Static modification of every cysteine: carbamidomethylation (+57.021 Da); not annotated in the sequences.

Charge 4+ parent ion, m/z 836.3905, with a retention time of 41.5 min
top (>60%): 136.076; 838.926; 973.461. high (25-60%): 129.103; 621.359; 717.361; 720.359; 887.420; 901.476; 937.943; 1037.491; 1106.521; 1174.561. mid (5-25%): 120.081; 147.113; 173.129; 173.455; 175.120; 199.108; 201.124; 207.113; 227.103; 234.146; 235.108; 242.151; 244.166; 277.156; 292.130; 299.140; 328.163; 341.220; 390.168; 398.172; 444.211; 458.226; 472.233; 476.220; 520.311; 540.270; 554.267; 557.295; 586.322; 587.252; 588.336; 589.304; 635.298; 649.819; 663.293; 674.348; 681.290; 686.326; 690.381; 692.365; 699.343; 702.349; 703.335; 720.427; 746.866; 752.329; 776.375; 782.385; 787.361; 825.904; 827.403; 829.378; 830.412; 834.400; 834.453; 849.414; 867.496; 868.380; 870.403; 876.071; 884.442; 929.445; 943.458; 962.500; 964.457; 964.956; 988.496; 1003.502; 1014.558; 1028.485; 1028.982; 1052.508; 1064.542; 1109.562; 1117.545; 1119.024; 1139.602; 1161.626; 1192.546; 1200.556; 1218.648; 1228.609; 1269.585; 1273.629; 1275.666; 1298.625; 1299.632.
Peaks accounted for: immonium F at 120.08, y1-H2O at 129.10, immonium Y at 136.08, y1 at 147.11, internal-TV-CO at 173.13, internal-PE-CO at 199.11, internal-TV at 201.12, internal-PE at 227.10, internal-IQ at 242.15, internal-YQ at 292.13, internal-PEY at 390.17, internal-TDIQ at 458.23, b8^2+ at 472.23, b4 at 476.22, y5 at 520.31, b5 at 589.30, y6 at 621.36, b10^2+ at 635.30, internal-PEYYQ at 681.29, b6 at 717.36, y7 at 720.43, internal-PEYYQA at 752.33, y14^2+ at 787.36, b14-H2O^2+ at 825.90, y15-NH3^2+ at 829.38, y8 at 867.50, y23^3+ at 876.07, y16^2+ at 887.42, y17^2+ at 937.94, b8 at 943.46, y18-H2O^2+ at 964.46, y18-NH3^2+ at 964.96, y18^2+ at 973.46, y27^3+ at 1028.49, y19-NH3^2+ at 1028.98, y19^2+ at 1037.49, b9 at 1106.52, y20^2+ at 1119.02, y11 at 1139.60, y21^2+ at 1200.56, b10 at 1269.59, y12 at 1299.63
Peptide: MKTDIQPEYYQATVTCNCGNTFVTGSTKK
Estimated confidence: 99%
Modified residues: only the fixed ones | Calculated monoisotopic mass: 3341.5366 Da | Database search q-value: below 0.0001 | Measured neutral mass: 3341.533 Da | Order taken from the database: M1-K2, T3-D4, P7-E8, V14-T15, C16-N17, G19-T21, G25-K28

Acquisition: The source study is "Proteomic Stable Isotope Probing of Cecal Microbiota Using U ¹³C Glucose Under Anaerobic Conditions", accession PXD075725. Conditions of this sample: organism: mouse cecal microbiota; treatment: 100% U-13C glucose labelling; medium: deoxygenated M9 medium with 0.3 g/L sodium thioglycolate; setting: anaerobic incubation. Proteins were subjected to digestion with trypsin. Which instrument and fragmentation? Orbitrap Fusion Lumos and HCD.